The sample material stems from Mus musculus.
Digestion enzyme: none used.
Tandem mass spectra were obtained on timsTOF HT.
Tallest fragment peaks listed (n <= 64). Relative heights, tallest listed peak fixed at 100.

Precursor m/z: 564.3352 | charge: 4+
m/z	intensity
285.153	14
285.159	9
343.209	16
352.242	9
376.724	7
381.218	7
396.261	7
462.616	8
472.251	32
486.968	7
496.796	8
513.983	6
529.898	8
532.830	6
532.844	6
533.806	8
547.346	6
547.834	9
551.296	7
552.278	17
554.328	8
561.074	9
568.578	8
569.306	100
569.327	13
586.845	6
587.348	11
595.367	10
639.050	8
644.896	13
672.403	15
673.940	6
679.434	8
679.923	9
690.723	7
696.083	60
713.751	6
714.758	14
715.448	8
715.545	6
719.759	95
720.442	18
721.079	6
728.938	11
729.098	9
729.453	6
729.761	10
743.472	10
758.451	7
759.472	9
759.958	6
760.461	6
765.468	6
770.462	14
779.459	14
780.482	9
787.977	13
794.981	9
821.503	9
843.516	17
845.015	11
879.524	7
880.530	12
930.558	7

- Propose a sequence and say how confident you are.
  PAATRPLAAAIRPVATKPEAPR (firm)

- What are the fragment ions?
  - 285.153: y5++
- 343.209: y3
- 381.218: b8-NH3++
- 462.616: b14+++
- 472.251: y4
- 551.296: y5-H2O
- 552.278: y5-NH3
- 554.328: y16+++
- 569.306: y5
- 586.845: b12-NH3++
- 595.367: b12++
- 672.403: y19+++
- 696.083: y20+++
- 719.759: y21+++
- 720.442: b15-NH3++
- 728.938: b15++
- 760.461: b8-H2O
- 770.462: b16-H2O++
- 779.459: b16++
- 843.516: b17++
- 879.524: y17++

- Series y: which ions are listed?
  y3, y4, y5, y16, y17, y19, y20 and y21.